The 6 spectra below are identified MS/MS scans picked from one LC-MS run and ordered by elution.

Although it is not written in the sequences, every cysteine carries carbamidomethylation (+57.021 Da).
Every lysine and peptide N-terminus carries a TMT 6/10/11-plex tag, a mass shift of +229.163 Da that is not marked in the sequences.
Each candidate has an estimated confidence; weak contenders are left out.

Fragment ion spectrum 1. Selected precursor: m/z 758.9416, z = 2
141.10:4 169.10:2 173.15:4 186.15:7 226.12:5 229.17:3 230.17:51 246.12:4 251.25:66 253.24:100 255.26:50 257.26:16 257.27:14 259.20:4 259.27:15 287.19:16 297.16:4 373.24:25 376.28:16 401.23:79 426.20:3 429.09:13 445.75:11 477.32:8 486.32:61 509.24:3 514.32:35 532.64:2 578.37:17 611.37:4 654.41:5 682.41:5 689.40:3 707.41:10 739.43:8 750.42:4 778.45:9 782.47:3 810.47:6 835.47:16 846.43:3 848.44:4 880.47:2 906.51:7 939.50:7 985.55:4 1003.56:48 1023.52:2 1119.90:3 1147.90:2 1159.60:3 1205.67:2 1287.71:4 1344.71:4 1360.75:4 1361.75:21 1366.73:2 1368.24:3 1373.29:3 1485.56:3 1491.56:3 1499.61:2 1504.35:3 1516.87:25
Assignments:
ion	m/z
y1	376.28
y2	477.32
y3	578.37
y4	707.41
y5	778.45
y6	835.47
y7	906.51
y8	1003.56
b1	287.19
b2	401.23
b3	514.32
b4	611.37
b5	682.41
b6	739.43
b7	810.47
b8	939.50
y4-H2O	689.40
y8-H2O	985.55
a1	259.20
a2	373.24
a3	486.32
a5	654.41
a7	782.47
precursor-NH3++	750.42
precursor	1516.87
int(PA-CO)	141.10
int(PA)	169.10
int(PAG)	226.12
int(PAGA)	297.16
int(PAGAE)	426.20
intact tag	230.17
Putative peptide: GNLPAGAETTK
Confidence in the match: confident, 99%
Chemical formula: C60[13C]8H115N15[15N]2O21 | Explained intensity: 57% | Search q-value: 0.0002 | Source protein: Basement membrane-specific heparan sulfate proteoglycan core protein-like (A0A3Q2DKG6) | Neutral mass: 1515.869 Da

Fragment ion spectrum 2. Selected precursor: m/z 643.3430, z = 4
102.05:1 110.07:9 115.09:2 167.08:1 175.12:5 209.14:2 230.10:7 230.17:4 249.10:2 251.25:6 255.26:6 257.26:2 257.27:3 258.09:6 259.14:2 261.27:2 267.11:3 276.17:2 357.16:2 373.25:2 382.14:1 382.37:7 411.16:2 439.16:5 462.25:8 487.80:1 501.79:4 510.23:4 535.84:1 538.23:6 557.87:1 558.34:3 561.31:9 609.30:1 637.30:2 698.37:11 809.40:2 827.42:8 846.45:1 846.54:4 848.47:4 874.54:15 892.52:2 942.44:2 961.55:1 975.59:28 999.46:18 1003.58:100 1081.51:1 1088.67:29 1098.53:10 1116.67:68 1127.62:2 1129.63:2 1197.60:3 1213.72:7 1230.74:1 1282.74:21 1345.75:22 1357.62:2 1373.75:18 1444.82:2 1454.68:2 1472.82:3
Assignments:
ion	m/z
y1	175.12
y2	276.17
y3	462.25
y4	561.31
y5	698.37
y6	827.42
y7	942.44
y8	999.46
y9	1098.53
y10	1197.60
y11	1357.62
y12	1454.68
b3++	373.25
b4	874.54
b5	1003.58
b6	1116.67
b7	1213.72
b8	1373.75
b9	1472.82
y2-NH3	259.14
y6-H2O	809.40
y9-NH3	1081.51
a4	846.54
a5	975.59
a6	1088.67
a8	1345.75
a9	1444.82
int(PC-CO)	230.10
int(EH-H2O)	249.10
int(PC)	258.09
int(EH)	267.11
int(PCV)	357.16
int(DEH)	382.14
int(GDEH)	439.16
imm. E	102.05
imm. H	110.07
intact tag	230.17
Putative peptide: GKTEEIPCVVGDEHVWTR
Confidence in the match: confident, 99%
Chemical formula: C107[13C]8H182N28[15N]2O34S | Explained intensity: 82% | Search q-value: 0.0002 | Neutral mass: 2569.343 Da

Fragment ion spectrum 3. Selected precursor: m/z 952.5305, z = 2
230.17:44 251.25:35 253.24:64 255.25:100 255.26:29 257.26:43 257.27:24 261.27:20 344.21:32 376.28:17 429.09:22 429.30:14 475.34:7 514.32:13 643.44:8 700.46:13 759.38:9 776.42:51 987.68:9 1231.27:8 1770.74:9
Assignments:
ion	m/z
y1	376.28
y2	475.34
y4	643.44
y5	700.46
b1	344.21
b3	514.32
b5	776.42
b5-NH3	759.38
a2	429.30
intact tag	230.17
Putative peptide: NIGFDIEGEGPAVK
Confidence in the match: confident, 99%
Chemical formula: C80[13C]8H140N18[15N]2O26 | Explained intensity: 36% | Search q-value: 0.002 | Neutral mass: 1903.046 Da

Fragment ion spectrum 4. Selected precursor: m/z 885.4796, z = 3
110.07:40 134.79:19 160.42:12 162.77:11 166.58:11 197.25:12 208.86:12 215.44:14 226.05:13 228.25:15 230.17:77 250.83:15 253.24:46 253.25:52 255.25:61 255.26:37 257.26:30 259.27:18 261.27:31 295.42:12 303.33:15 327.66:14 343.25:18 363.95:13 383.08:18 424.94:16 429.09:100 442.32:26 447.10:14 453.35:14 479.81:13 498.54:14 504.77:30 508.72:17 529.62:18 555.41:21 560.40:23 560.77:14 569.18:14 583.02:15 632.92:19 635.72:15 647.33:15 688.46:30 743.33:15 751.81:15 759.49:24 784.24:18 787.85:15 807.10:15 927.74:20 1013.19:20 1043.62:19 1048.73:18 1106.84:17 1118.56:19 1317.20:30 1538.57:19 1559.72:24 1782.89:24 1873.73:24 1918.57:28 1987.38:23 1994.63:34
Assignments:
ion	m/z
y3	560.40
y4	688.46
y5	759.49
b1	343.25
b2	442.32
b3	555.41
imm. H	110.07
intact tag	230.17
Putative peptide: IVITGDCDIDHDQALAQAIK
Confidence in the match: probable, 90%
Chemical formula: C109[13C]8H194N28[15N]2O37S | Explained intensity: 18% | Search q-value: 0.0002 | Neutral mass: 2653.417 Da

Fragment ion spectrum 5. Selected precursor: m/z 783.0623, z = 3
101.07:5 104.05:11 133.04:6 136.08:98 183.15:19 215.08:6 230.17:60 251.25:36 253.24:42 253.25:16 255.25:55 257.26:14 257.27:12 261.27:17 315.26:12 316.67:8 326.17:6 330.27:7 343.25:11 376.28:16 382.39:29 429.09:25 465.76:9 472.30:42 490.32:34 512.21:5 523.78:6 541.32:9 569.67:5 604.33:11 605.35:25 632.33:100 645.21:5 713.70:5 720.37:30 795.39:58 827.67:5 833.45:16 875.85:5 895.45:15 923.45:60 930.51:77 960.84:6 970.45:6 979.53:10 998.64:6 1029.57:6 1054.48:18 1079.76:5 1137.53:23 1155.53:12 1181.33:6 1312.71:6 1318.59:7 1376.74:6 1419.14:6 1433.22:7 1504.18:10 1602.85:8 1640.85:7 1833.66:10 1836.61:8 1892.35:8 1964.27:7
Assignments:
ion	m/z
y1	376.28
y2	490.32
y3	605.35
y4	720.37
y5	833.45
y6	930.51
y6++	465.76
y7	1029.57
b1	343.25
b2	472.30
b3	632.33
b4	795.39
b5	923.45
b6	1054.48
b7	1155.53
b8	1318.59
b7-H2O	1137.53
a1	315.26
a3	604.33
a5	895.45
int(PLD)	326.17
imm. Q	101.07
imm. M	104.05
imm. C(cam)	133.04
imm. Y	136.08
intact tag	230.17
Putative peptide: IECYQMTYVPLDDNK
Confidence in the match: confident, 99%
Chemical formula: C98[13C]8H165N21[15N]2O32S2 | Explained intensity: 63% | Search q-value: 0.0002 | Neutral mass: 2346.165 Da

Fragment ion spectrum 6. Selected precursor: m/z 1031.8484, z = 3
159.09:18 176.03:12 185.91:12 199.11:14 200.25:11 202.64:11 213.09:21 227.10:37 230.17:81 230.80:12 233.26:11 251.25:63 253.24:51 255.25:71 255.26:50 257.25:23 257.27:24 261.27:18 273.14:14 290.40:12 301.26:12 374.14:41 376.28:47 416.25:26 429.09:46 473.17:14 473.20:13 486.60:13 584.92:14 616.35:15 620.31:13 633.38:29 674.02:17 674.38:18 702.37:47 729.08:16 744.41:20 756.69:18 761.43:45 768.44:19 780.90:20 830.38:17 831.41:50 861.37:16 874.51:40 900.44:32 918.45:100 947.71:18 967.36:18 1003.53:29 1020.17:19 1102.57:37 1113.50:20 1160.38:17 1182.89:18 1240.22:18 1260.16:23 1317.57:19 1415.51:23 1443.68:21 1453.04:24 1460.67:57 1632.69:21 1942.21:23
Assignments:
ion	m/z
y1	376.28
y3	633.38
y4	761.43
y5	874.51
b1	416.25
b4	702.37
b5	831.41
b6	918.45
b8	1102.57
b11	1460.67
y3-NH3	616.35
y4-NH3	744.41
b6-H2O	900.44
a4	674.38
int(PEM[+15.9949])	374.14
imm. W	159.09
intact tag	230.17
Putative peptide: WTGQESLAQDDPEM[+15.9949]WSLLQQEK
Confidence in the match: probable, 90%
Chemical formula: C130[13C]8H211N31[15N]2O45S | Explained intensity: 41% | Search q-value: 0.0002 | Source protein: Serine hydroxymethyltransferase (A0A3Q2C8F6) | Neutral mass: 3092.523 Da

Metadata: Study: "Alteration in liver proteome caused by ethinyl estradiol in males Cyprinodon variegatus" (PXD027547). Origin (species): Cyprinodon variegatus. Sample details: run type: fraction series; material: liver; sex: male; TMT mix: 5 ethinyl estradiol 100 ng/L pools and 5 solvent control (DMSO) pools; time: 7 days exposure. Proteolysis was carried out with trypsin. Tandem mass spectra were obtained on LTQ Orbitrap Elite.